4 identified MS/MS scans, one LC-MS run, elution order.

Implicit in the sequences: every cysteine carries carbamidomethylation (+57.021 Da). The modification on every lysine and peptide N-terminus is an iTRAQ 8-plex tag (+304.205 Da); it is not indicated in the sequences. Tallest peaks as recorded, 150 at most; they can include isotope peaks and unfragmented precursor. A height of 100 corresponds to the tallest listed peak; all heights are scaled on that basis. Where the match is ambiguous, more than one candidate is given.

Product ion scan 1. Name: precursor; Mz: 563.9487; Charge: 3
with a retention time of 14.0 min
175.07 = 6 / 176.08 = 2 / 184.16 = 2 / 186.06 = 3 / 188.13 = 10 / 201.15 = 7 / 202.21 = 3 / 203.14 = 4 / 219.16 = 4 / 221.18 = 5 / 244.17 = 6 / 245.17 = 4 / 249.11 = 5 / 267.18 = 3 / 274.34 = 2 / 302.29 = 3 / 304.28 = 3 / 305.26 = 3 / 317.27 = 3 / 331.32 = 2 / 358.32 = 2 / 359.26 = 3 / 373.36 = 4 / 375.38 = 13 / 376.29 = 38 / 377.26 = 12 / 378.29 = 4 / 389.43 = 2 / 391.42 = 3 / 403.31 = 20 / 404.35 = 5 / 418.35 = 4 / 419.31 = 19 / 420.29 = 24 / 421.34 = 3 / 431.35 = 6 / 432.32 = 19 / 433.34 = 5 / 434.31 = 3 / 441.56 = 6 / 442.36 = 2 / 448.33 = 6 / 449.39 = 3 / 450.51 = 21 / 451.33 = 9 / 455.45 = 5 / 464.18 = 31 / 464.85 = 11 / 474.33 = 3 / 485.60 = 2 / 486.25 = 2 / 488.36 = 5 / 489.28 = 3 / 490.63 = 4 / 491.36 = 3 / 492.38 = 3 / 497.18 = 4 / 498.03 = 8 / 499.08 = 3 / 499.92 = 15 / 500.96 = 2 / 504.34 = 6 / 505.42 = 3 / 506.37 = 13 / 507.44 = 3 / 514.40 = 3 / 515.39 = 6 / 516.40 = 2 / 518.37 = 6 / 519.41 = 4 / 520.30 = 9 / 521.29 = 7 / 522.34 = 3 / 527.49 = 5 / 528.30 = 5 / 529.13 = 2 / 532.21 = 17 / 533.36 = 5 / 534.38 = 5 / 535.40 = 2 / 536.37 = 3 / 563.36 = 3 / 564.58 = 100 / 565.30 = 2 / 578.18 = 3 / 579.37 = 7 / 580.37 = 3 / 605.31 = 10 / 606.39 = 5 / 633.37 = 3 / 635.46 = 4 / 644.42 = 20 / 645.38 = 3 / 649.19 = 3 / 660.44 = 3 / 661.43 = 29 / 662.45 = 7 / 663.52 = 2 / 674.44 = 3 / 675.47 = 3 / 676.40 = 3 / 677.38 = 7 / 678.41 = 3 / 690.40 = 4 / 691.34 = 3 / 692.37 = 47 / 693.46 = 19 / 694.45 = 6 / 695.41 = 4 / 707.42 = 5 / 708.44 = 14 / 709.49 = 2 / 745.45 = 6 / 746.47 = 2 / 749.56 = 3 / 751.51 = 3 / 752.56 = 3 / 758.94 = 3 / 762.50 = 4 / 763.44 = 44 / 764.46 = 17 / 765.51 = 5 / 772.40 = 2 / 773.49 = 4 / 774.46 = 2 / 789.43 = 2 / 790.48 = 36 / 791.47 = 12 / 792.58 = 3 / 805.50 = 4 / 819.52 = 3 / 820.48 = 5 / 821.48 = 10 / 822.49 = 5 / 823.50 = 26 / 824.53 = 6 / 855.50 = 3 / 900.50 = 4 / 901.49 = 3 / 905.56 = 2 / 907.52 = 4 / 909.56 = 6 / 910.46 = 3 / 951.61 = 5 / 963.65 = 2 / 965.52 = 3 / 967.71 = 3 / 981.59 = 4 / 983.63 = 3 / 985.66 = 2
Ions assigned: [(175.07, "y(1)"), (304.28, "y(2)"), (403.31, "y(3)"), (518.37, "y(4)"), (605.31, "y(5)"), (692.37, "y(6)"), (763.44, "y(7)"), (900.50, "y(8)"), (419.31, "b(1)"), (661.43, "b(3)"), (790.48, "b(4)"), (499.92, "b(6) 2+"), (644.42, "b(9) 2+"), (514.40, "b(2)-H2O"), (773.49, "b(4)-NH3"), (909.56, "b(5)-H2O"), (635.46, "b(9)-H2O 2+"), (504.34, "a(2)"), (762.50, "a(4)"), (404.35, "y(3) isotope"), (606.39, "y(5) isotope"), (662.45, "b(3) isotope"), (693.46, "y(6) isotope"), (764.46, "y(7) isotope"), (774.46, "b(4)-NH3 isotope"), (791.47, "b(4) isotope"), (901.49, "y(8) isotope")]
Candidate: NIEEHASSDVER [0.99]
Calculated mass: 1688.8272 Da
Mass error: -1.8 ppm
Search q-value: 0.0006
Protein: Ras-related protein Rab-8B (Rab8b, P70550)
Measured neutral mass: 1688.824 Da

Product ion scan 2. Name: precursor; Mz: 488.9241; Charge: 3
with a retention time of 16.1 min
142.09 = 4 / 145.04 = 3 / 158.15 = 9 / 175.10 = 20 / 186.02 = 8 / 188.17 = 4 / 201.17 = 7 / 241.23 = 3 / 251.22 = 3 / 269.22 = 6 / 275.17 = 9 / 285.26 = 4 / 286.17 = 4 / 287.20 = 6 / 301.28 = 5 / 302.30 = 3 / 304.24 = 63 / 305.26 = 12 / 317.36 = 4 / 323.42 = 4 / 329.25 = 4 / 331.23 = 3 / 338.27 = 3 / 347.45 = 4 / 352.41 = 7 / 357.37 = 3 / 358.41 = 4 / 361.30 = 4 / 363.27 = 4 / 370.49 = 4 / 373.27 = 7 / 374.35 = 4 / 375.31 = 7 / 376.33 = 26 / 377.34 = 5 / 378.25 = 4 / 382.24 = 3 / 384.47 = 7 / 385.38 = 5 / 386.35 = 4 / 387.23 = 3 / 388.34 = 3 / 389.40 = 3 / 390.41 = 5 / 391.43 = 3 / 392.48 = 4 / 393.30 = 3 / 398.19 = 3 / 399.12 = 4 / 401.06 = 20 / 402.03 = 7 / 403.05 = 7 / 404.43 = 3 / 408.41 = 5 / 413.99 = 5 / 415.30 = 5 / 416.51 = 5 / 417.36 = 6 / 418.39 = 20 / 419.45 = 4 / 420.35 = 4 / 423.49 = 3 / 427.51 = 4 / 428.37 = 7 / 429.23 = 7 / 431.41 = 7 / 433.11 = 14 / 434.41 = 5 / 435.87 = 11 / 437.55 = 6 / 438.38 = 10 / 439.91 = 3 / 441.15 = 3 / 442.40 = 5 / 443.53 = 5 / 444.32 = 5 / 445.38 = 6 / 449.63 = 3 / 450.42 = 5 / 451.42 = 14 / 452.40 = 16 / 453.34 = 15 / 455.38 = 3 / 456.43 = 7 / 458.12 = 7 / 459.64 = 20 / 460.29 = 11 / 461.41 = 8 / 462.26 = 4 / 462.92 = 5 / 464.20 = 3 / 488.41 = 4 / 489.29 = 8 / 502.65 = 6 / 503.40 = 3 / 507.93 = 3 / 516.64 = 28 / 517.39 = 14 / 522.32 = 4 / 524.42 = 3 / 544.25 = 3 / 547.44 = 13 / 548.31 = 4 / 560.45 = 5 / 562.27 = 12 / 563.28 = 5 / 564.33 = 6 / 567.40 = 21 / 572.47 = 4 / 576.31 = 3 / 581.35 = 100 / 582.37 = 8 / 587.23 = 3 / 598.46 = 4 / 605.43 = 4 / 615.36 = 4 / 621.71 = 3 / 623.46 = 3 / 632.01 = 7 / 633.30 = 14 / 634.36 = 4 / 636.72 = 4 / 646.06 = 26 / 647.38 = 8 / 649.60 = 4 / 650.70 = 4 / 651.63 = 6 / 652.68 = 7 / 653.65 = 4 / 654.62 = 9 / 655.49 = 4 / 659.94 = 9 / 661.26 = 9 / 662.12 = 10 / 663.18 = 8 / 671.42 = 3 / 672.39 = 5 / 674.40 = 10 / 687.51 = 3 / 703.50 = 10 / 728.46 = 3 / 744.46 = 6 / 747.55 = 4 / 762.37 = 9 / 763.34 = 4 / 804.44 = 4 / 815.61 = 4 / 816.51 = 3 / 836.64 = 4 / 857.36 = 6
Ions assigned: [(175.10, "y(1)"), (304.24, "y(2)"), (433.11, "y(3)"), (562.27, "y(4)"), (633.30, "y(5)"), (762.37, "y(6)"), (459.64, "y(7) 2+"), (418.39, "b(1)"), (547.44, "b(2)"), (703.50, "b(3)"), (452.40, "b(5) 2+"), (581.35, "b(7) 2+"), (646.06, "b(8) 2+"), (158.15, "y(1)-NH3"), (419.45, "b(1) isotope"), (548.31, "b(2) isotope"), (563.28, "y(4) isotope"), (634.36, "y(5) isotope"), (763.34, "y(6) isotope")]
Candidate: LEREAEEER [0.99]
Calculated mass: 1463.7523 Da
Mass error: -1.2 ppm
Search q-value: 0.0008
Protein: Tyrosine-protein kinase BAZ1B (Baz1b, A6J0E2)
Measured neutral mass: 1463.750 Da

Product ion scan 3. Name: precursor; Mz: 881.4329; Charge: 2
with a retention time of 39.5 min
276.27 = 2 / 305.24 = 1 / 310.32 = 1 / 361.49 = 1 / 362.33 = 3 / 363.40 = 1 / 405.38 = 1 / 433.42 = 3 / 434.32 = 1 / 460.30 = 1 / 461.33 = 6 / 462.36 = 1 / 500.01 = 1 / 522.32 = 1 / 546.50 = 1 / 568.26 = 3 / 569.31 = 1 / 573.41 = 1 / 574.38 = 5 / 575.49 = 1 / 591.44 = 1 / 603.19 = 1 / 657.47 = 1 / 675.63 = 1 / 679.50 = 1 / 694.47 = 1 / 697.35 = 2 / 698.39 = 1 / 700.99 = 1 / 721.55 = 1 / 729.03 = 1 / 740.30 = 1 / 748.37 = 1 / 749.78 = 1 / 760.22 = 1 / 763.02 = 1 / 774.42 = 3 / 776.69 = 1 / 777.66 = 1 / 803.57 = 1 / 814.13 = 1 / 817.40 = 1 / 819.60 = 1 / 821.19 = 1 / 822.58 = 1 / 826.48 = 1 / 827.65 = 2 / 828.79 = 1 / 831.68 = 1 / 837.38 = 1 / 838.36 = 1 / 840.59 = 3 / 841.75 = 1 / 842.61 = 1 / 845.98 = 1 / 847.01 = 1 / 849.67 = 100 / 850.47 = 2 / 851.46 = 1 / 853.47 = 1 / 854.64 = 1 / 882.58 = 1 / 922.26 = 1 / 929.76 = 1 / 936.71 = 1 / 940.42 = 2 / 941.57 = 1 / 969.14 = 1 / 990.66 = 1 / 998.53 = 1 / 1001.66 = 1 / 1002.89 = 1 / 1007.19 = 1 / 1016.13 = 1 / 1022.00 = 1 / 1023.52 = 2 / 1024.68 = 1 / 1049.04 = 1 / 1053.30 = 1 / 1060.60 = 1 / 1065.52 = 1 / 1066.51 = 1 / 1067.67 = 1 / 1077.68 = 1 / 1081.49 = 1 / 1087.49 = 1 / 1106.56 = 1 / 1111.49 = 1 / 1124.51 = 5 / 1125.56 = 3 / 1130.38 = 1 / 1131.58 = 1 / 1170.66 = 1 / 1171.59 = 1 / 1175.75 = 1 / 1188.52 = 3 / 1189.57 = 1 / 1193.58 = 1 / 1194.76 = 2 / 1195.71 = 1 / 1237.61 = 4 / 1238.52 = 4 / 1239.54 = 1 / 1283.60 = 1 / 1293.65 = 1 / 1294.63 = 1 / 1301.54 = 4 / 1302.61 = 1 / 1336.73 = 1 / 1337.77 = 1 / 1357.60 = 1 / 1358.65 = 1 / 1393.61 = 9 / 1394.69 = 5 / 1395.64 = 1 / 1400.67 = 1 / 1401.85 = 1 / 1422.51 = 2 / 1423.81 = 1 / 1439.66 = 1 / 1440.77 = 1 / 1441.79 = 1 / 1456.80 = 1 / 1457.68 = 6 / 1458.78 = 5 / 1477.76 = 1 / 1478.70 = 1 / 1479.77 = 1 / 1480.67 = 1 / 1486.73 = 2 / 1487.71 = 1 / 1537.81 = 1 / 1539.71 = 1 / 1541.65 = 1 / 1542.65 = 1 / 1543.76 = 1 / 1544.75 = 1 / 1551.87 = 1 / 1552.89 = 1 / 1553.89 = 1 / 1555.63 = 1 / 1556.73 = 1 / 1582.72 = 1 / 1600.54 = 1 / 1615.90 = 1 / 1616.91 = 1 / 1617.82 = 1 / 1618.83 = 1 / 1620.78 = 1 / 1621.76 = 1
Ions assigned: [(276.27, "y(2)"), (568.26, "y(4)"), (697.35, "y(5)"), (1188.52, "y(9)"), (1301.54, "y(10)"), (362.33, "b(1)"), (461.33, "b(2)"), (574.38, "b(3)"), (1194.76, "b(8)"), (433.42, "a(2)"), (363.40, "b(1) isotope"), (462.36, "b(2) isotope"), (569.31, "y(4) isotope"), (575.49, "b(3) isotope"), (698.39, "y(5) isotope"), (1189.57, "y(9) isotope"), (1195.71, "b(8) isotope"), (1302.61, "y(10) isotope")]
Candidate: GVITM[Oxidation]NEEYETR [0.90]
Calculated mass: 1760.8558 Da
Mass error: -2.6 ppm
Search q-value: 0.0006
Protein: Phosphatidylglycerophosphatase and protein-tyrosine phosphatase 1 (Ptpmt1, P0C089)
Measured neutral mass: 1760.851 Da

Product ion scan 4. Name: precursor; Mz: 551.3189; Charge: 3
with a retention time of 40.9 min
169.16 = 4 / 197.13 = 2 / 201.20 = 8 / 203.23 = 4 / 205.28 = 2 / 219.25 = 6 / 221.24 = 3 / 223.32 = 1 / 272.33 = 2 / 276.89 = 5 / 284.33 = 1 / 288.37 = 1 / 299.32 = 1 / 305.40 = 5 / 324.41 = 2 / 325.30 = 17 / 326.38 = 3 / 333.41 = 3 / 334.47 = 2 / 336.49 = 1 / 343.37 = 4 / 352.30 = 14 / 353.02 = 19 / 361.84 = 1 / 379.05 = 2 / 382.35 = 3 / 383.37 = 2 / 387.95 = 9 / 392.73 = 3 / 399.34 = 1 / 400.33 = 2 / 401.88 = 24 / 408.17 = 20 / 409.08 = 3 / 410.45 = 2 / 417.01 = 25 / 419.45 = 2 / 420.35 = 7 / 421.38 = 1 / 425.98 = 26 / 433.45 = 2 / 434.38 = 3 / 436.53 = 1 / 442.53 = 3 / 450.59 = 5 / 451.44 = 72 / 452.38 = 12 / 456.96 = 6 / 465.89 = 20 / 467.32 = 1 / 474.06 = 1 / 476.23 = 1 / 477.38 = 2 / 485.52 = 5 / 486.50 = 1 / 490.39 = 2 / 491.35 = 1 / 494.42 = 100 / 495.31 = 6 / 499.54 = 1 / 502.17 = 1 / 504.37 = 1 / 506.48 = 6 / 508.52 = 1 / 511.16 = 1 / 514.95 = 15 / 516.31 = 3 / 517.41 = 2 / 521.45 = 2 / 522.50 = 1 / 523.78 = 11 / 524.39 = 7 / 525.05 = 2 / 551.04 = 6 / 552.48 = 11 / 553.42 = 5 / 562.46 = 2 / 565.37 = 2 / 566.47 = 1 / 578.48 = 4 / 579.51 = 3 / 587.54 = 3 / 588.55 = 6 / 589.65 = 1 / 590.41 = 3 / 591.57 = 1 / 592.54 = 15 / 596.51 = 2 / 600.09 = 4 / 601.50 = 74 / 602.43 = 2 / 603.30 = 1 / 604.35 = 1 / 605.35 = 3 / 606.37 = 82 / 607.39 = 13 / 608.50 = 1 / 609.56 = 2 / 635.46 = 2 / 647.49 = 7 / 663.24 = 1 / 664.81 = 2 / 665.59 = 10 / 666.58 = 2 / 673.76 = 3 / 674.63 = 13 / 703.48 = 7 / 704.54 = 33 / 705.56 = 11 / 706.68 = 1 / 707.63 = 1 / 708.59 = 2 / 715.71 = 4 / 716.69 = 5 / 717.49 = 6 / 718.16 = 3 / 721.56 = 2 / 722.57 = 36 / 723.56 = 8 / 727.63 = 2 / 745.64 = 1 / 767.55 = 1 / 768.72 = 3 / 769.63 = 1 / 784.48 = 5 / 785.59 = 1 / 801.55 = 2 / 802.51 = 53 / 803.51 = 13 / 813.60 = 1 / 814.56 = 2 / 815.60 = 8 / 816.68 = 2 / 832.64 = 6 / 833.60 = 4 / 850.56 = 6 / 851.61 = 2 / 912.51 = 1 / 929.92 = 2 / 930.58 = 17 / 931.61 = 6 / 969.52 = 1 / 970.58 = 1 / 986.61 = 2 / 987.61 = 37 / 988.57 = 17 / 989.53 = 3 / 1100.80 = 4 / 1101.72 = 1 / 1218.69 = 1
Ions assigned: [(451.44, "y(1)"), (665.59, "y(3)"), (722.57, "y(4)"), (850.56, "y(5)"), (425.98, "y(5) 2+"), (523.78, "y(7) 2+"), (420.35, "b(1)"), (606.37, "b(3)"), (703.48, "b(4)"), (352.30, "b(4) 2+"), (802.51, "b(5)"), (401.88, "b(5) 2+"), (930.58, "b(6)"), (465.89, "b(6) 2+"), (987.61, "b(7)"), (494.42, "b(7) 2+"), (1100.80, "b(8)"), (601.50, "b(9) 2+"), (434.38, "y(1)-NH3"), (647.49, "y(3)-H2O"), (704.54, "y(4)-H2O"), (832.64, "y(5)-H2O"), (417.01, "y(5)-H2O 2+"), (514.95, "y(7)-H2O 2+"), (784.48, "b(5)-H2O"), (592.54, "b(9)-H2O 2+"), (578.48, "a(3)"), (421.38, "b(1) isotope"), (452.38, "y(1) isotope"), (607.39, "b(3) isotope"), (666.58, "y(3) isotope"), (723.56, "y(4) isotope"), (785.59, "b(5)-H2O isotope"), (803.51, "b(5) isotope"), (851.61, "y(5) isotope"), (931.61, "b(6) isotope"), (988.57, "b(7) isotope"), (1101.72, "b(8) isotope")]
Candidate: DGEPVQGLTK [0.99]
Calculated mass: 1650.9402 Da
Mass error: -3.2 ppm
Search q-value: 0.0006
Protein: Alpha-mannosidase 2C1 (Man2c1, P21139)
Measured neutral mass: 1650.935 Da

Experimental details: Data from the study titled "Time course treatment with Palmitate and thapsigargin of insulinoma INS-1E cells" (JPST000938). Taxonomy: Rattus rattus. Sample conditions: material: INS-1E insulinoma cells; strain: INS-1E. Protease: trypsin. Setup: LTQ Orbitrap Velos, CID. Fragments were measured at unit resolution, so match them within 0.5 m/z.